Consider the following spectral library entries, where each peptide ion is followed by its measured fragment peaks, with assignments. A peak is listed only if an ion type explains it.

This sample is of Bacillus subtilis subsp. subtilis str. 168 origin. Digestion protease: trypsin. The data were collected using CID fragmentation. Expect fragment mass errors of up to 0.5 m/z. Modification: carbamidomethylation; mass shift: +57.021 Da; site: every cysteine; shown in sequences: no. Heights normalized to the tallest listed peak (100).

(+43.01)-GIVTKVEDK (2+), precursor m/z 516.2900
[186.14,6] "a2";[214.05,26] "b2";[262.10,45] "y2";
[313.12,17] "b3";[374.17,12] "y3-NH3";[409.85,60] "y7++";
[414.24,16] "b4";[466.19,15] "y8++";[473.25,9] "y4-NH3";
[490.15,24] "y4";[491.17,8] "y4 13C";[507.15,44] "parent-H2O++";
[618.37,33] "y5";[619.38,7] "y5 13C";[641.34,8] "b6";
[701.53,18] "y6-H2O";[719.40,100] "y6";[720.45,28] "y6 13C";
[770.44,41] "b7";[771.45,17] "b7 13C";[818.52,34] "y7";
[819.49,15] "y7 13C";[885.54,18] "b8";[886.56,10] "b8 13C"
Confidence in the match: 0.85